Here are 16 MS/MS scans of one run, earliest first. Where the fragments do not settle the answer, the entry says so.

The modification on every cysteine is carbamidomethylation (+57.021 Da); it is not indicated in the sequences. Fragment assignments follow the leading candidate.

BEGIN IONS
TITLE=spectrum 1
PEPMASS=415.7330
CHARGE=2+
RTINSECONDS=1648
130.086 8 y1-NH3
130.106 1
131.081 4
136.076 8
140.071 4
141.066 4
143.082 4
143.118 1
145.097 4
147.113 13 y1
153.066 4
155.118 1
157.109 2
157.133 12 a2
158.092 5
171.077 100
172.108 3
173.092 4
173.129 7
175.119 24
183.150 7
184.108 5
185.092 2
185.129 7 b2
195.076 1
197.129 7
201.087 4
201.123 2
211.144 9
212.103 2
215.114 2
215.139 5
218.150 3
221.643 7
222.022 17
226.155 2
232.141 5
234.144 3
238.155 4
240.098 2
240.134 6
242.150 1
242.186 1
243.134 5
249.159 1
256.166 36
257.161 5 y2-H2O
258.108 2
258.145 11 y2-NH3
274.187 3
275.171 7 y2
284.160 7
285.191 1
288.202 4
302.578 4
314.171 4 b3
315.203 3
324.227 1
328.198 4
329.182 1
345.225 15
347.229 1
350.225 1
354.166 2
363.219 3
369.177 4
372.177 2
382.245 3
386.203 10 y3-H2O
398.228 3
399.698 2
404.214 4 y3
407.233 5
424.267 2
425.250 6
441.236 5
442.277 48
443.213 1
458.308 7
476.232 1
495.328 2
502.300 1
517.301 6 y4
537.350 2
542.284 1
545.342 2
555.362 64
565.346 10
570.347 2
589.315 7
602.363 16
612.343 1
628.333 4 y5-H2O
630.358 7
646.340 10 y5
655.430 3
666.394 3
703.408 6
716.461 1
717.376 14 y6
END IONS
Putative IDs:
1. LAEIEQK (95%)

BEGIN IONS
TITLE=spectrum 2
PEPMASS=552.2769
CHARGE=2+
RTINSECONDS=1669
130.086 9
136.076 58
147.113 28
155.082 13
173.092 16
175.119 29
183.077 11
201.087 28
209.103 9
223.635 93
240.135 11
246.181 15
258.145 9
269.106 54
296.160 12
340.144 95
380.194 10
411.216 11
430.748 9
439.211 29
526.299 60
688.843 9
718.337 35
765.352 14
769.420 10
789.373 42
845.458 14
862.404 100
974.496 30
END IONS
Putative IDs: not identified

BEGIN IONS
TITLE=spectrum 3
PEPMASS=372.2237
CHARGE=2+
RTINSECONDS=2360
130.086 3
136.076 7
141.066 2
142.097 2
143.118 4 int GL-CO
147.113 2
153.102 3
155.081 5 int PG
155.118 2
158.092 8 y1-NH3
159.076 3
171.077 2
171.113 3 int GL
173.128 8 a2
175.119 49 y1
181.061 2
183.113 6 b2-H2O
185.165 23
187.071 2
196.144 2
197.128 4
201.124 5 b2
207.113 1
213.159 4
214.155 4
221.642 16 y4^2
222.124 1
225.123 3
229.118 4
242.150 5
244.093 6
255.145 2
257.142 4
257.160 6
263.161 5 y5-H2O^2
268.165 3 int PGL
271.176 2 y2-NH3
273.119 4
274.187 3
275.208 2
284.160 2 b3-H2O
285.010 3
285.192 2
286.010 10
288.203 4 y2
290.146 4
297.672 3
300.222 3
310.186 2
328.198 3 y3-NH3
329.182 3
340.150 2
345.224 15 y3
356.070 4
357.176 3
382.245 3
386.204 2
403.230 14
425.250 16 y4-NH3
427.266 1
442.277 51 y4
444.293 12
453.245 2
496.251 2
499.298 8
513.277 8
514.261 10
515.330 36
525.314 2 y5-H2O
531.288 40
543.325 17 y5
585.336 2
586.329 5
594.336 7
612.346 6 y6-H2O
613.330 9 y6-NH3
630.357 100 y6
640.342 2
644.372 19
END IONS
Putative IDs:
1. ISTPGLR (98%)

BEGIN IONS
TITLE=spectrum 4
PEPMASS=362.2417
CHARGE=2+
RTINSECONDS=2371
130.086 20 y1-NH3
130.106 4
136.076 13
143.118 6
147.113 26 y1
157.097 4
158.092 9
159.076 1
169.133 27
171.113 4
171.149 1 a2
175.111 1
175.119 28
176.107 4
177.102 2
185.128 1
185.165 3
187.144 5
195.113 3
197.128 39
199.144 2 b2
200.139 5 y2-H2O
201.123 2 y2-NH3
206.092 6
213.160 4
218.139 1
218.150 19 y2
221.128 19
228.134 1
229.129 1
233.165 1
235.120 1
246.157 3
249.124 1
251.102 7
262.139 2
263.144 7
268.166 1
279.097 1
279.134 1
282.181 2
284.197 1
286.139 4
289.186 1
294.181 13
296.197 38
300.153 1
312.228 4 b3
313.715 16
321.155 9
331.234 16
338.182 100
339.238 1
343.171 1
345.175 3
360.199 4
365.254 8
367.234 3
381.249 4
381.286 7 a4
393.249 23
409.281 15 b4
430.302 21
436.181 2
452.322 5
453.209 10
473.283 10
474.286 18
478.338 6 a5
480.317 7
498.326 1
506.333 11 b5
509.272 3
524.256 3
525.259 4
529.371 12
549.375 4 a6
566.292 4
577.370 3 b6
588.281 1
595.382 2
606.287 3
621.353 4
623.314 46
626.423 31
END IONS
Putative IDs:
1. VVLPPAK (30%)

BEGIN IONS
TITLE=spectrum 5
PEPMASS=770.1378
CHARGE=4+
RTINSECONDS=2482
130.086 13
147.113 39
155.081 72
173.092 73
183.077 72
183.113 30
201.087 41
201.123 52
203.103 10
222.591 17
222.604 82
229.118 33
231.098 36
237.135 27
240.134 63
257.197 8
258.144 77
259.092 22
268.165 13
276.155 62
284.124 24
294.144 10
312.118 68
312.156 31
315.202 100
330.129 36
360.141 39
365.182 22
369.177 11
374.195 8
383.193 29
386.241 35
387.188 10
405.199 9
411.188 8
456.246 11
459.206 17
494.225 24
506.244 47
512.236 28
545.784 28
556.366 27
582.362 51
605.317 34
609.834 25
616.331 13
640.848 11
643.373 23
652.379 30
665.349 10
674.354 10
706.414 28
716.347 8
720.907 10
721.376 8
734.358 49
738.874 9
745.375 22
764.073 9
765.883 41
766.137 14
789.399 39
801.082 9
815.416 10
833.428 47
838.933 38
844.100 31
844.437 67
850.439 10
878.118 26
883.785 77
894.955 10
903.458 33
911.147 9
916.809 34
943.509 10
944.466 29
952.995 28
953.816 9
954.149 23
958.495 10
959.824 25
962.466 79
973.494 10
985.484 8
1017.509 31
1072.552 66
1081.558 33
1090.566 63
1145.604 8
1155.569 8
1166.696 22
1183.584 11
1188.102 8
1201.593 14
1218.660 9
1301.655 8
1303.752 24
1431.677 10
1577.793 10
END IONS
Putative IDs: no reliable match

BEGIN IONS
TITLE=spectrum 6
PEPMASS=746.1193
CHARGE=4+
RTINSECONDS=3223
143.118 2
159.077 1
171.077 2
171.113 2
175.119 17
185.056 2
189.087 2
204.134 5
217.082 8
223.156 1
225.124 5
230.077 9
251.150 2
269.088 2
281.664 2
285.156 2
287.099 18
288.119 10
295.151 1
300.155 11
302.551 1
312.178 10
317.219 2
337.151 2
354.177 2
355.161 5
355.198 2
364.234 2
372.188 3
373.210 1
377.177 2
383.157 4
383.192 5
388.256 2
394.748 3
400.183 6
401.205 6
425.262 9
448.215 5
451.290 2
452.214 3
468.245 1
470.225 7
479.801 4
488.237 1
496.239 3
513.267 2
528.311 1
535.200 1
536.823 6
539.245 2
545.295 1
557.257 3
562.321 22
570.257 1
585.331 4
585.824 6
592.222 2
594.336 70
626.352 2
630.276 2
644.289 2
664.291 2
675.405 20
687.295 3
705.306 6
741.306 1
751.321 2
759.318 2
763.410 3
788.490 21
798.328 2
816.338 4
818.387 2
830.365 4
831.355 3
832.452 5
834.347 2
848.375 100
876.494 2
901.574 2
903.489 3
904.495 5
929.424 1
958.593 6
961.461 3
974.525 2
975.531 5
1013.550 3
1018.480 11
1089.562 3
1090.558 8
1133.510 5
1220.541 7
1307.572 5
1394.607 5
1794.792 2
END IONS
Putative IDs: unknown
Several fragments fit a peptide of similar m/z: TDALDAAGNTTAAIGK [z=2] - y2 204.134, b2 217.082, b3 288.119, y3 317.219, y4 388.256, b4 401.205, y9 832.452, y10 903.489, y11 974.525

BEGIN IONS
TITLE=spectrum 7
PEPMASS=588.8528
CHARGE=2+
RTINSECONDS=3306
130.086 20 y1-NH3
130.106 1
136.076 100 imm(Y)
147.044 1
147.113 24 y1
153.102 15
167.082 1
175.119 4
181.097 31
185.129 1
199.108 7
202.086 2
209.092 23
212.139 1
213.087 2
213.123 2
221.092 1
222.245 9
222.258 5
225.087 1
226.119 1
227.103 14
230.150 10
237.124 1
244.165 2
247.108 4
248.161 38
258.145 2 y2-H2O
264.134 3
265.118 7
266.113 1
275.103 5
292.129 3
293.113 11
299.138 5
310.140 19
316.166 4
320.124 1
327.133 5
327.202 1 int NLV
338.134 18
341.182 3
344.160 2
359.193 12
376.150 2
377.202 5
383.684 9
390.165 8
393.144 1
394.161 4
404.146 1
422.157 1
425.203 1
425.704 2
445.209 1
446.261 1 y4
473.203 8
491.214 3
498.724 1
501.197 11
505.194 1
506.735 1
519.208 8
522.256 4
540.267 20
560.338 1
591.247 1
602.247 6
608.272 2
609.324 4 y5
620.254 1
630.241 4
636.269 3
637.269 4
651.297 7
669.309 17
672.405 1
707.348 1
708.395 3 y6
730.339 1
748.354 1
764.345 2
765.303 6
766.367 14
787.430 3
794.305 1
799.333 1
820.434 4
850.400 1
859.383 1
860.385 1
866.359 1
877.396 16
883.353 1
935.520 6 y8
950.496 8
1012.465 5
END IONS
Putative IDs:
1. LKNLVYGLEK (60%)

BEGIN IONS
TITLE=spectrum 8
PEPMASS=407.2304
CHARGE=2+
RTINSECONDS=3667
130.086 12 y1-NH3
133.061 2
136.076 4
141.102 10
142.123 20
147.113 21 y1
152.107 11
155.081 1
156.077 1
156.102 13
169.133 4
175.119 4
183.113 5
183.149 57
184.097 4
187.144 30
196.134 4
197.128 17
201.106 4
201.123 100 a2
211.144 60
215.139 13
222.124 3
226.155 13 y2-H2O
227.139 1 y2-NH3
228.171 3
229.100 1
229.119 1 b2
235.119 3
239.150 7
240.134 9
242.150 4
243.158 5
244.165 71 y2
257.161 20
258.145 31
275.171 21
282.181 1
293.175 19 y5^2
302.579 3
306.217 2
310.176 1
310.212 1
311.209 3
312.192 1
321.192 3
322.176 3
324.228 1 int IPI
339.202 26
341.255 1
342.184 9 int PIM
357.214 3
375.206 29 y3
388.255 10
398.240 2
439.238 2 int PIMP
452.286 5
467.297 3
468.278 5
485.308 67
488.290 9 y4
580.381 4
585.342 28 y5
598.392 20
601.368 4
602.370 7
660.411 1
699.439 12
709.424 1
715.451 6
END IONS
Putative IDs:
1. DIPIMPK (80%)

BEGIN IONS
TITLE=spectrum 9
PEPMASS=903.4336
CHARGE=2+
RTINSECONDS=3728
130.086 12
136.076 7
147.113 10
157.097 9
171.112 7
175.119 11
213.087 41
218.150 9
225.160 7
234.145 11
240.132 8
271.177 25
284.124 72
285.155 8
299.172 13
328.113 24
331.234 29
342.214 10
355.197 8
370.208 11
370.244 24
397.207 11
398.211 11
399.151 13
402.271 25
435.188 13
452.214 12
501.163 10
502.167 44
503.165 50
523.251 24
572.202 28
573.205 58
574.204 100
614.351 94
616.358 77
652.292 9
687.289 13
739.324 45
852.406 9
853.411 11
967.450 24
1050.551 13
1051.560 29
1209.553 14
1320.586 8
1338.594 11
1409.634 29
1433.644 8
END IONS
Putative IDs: no peptide assigned

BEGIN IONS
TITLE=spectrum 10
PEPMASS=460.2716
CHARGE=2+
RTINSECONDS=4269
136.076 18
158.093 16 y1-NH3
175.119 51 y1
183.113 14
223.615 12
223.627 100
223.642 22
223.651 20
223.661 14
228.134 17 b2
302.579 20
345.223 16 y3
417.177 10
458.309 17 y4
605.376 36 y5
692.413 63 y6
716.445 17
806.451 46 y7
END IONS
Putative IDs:
1. LNSFLGIR (99%)

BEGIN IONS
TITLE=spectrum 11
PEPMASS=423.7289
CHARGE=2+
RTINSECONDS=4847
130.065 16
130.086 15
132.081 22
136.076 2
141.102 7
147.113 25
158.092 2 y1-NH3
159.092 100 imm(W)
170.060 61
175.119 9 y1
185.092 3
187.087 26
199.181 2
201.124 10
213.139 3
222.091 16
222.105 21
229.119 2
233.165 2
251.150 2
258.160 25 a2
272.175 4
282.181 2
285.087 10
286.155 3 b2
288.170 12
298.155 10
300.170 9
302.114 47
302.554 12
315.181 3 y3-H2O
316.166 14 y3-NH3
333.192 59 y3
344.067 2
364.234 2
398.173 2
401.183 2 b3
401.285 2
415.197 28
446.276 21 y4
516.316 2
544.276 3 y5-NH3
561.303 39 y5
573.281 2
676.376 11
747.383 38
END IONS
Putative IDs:
1. WVDLGTR (60%)

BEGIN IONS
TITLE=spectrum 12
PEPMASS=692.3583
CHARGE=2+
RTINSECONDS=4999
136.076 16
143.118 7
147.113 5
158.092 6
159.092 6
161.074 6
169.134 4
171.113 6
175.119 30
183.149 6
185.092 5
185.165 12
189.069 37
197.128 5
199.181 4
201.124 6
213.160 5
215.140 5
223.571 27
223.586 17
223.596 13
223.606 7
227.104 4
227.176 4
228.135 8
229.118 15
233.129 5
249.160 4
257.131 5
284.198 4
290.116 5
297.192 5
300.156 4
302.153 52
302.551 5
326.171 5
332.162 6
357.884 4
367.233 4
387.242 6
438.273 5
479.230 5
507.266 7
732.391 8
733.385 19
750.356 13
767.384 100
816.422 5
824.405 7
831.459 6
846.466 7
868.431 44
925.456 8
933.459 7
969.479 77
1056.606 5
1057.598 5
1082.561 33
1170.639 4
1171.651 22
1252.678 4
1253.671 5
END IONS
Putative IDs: unidentified

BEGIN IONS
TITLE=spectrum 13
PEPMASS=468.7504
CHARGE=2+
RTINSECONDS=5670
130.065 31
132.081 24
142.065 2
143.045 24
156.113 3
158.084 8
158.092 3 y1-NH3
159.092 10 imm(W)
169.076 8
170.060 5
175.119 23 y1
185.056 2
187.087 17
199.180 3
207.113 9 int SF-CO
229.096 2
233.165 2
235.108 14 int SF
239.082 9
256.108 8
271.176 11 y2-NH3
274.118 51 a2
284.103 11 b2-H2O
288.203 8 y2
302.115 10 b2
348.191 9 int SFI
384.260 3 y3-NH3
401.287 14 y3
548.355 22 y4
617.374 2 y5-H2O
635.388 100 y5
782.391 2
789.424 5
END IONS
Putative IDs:
1. DWSFILR (95%)

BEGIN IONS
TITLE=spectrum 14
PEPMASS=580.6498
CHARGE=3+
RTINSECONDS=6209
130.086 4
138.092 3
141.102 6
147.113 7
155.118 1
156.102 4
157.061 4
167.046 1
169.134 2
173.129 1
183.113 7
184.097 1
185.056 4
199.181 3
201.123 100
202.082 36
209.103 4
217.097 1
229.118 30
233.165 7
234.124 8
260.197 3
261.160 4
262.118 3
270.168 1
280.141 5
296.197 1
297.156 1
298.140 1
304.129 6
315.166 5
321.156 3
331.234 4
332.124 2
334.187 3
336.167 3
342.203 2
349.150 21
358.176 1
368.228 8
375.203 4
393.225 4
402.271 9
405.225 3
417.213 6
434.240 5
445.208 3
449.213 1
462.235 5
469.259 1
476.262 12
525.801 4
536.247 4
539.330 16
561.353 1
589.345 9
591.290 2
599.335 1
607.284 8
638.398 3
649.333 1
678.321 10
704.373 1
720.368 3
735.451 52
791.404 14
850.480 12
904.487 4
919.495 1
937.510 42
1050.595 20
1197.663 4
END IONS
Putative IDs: no reliable match

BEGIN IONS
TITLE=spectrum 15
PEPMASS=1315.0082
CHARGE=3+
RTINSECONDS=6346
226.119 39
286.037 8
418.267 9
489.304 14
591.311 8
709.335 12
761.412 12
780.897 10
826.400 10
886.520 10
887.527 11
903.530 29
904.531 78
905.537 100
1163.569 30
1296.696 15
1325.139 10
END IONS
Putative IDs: unassigned

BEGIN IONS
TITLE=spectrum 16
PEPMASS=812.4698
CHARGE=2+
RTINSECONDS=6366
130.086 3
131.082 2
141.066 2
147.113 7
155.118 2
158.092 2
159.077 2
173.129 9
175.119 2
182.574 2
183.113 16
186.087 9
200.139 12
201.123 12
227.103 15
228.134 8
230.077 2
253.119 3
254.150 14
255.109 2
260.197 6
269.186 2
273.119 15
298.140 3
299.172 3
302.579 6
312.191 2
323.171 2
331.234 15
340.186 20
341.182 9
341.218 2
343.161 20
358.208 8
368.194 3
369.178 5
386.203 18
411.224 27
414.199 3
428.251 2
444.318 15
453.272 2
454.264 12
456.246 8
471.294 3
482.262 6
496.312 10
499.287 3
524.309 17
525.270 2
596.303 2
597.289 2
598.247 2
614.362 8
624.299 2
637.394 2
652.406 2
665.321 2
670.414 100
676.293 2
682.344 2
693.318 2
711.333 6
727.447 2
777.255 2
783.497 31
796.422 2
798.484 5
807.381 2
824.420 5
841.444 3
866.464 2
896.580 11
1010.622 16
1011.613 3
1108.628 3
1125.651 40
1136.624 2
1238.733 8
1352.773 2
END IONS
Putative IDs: no reliable match

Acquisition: Derived from Cajanus cajan. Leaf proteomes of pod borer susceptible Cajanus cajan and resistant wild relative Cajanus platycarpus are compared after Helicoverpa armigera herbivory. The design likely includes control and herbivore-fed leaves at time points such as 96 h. Experimental condition: material: leaf. The digest was prepared with trypsin. MS instrument: Q Exactive HF.